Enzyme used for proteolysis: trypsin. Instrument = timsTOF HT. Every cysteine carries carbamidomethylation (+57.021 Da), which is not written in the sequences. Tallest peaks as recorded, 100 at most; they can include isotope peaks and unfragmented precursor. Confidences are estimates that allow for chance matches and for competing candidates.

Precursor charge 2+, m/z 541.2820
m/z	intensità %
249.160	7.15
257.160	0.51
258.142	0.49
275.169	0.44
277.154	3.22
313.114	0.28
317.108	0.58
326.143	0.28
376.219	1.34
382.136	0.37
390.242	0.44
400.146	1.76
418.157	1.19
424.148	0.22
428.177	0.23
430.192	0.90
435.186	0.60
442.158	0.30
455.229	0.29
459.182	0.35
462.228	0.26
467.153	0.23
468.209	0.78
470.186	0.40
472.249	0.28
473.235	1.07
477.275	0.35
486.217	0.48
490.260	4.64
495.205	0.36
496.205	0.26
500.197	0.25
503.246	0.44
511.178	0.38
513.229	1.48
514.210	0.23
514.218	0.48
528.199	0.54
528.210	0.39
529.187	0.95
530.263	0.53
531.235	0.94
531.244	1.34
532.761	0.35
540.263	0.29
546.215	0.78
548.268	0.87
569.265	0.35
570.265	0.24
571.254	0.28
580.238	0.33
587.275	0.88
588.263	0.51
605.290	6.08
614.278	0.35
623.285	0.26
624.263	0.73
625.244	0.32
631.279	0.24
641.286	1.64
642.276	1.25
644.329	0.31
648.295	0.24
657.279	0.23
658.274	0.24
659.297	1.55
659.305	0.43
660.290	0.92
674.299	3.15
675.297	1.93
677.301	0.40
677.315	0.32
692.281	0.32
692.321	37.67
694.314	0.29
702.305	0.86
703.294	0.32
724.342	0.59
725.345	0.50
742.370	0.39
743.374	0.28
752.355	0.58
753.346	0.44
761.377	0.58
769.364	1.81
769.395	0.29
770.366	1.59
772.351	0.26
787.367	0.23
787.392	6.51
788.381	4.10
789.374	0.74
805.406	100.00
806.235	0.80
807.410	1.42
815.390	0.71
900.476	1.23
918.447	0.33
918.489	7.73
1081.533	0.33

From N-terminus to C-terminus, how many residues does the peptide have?
Number of residues: 9.

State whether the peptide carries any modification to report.
Negative.

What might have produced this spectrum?
YILSDNTQK - 99%

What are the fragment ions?
275.169 y2 | 376.219 y3 | 490.260 y4 | 605.290 y5 | 692.321 y6 | 805.406 y7 | 918.489 y8 | 277.154 b2 | 390.242 b3 | 477.275 b4 | 257.160 y2-H2O | 258.142 y2-NH3 | 472.249 y4-H2O | 473.235 y4-NH3 | 587.275 y5-H2O | 588.263 y5-NH3 | 787.392 y7-H2O | 788.381 y7-NH3 | 900.476 y8-H2O | 789.374 b7-H2O | 249.160 a2 | 532.761 parent-NH3^2 | 317.108 SDN internal | 418.157 SDNT internal | 430.192 LSDN internal | 459.182 DNTQ internal

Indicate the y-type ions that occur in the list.
y2, y3, y4, y5, y6, y7 and y8.

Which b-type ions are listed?
b2, b3 and b4.